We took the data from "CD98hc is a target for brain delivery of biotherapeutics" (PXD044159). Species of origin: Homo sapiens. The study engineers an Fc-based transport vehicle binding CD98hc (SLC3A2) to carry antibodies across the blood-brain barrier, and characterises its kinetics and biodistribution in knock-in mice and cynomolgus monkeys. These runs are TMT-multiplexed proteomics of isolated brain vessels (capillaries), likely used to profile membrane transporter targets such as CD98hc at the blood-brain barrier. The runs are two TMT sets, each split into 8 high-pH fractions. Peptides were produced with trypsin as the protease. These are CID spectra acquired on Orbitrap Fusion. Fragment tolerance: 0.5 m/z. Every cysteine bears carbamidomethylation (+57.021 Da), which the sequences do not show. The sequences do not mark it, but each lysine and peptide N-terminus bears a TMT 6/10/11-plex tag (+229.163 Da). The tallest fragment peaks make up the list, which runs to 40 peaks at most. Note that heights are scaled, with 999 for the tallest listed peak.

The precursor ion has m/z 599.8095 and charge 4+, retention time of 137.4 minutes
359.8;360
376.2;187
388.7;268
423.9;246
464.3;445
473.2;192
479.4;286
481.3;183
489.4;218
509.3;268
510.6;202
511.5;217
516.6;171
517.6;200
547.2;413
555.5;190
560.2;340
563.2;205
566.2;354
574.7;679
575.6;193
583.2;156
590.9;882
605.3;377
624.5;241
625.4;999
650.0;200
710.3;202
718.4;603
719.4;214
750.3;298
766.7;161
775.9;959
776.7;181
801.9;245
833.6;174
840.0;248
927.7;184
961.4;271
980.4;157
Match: IFDLQDWTQEDERDK [0.99]
Calculated mass: 2395.2061 Da; Bonds covered: 5 of 14; Protein: Succinate--CoA ligase [ADP-forming] subunit beta, mitochondrial (SUCLA2, Q9P2R7); Protein positions: 288-302; Taxon: Homo sapiens; Neutral mass: 2395.209 Da
Labelled peaks: 376.2 [y1], 479.4 [y9+++], 775.9 [y10++], 840.0 [y11++], 605.3 [b3], 961.4 [b6], 801.9 [b11-H2O++], 574.7 [y7++ or b7++], 718.4 [b4 or y9++]